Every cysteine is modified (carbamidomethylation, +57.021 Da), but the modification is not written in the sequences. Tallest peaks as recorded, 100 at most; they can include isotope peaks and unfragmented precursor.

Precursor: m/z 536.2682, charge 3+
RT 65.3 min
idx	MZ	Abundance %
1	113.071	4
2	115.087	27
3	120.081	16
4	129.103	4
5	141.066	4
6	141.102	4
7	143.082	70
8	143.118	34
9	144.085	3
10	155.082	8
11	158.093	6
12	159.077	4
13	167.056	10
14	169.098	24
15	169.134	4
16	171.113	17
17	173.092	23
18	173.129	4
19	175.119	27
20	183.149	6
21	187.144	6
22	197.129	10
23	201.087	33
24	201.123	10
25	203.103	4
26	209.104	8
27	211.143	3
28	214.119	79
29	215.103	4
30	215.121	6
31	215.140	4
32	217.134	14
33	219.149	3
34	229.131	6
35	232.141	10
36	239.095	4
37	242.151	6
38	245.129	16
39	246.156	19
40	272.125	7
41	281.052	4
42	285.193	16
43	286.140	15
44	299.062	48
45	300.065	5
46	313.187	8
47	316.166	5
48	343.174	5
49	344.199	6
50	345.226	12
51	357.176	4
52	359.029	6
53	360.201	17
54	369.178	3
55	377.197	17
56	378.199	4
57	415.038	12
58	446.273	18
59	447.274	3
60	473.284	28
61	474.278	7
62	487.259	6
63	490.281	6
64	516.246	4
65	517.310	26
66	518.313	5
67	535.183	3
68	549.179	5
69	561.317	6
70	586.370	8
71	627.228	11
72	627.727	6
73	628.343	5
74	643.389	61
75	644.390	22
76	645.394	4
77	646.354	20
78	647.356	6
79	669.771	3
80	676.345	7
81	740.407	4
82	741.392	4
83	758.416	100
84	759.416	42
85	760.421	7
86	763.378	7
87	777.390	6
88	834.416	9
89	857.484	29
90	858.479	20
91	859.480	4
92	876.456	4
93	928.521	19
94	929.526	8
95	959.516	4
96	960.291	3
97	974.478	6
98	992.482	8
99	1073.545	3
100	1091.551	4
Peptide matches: {"AEAPFVGTGMEATVAR": "99%"}
Elemental formula: C69H111N19O23S
Explained intensity: 22%
Bond coverage: 13 of 15
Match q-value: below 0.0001
Protein match: DNA-directed RNA polymerase subunit beta (rpoB, A1B015)
Taxon: Paracoccus denitrificans
Measured neutral mass: 1605.783 Da
Fragment ions: 175.119 (y1 +R), 246.156 (y2 +A), 345.226 (y3 +V), 446.273 (y4 +T), 517.310 (y5 +A), 646.354 (y6 +E), 777.390 (y7 +M), 834.416 (y8 +G), 992.482 (y10 +GT), 1091.551 (y11 +V), 201.087 (b2 +AE), 272.125 (b3 +A), 369.178 (b4 +P), 516.246 (b5 +F), 158.093 (y1-NH3), 229.131 (y2-NH3), 628.343 (y6-H2O), 974.478 (y10-H2O), 1073.545 (y11-H2O), 173.092 (a2), 316.166 (int(APF)), 344.199 (int(PFV)), 120.081 (imm(F)), 447.274 (y4 isotope), 518.313 (y5 isotope), 647.356 (y6 isotope)

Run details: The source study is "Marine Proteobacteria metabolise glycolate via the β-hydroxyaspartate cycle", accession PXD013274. Origin (species): Paracoccus denitrificans PD1222. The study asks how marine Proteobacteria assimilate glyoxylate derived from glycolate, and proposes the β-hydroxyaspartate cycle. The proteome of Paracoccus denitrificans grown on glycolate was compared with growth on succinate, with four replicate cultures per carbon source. The protease here was trypsin. The mass spectrometer used for acquisition was Q Exactive.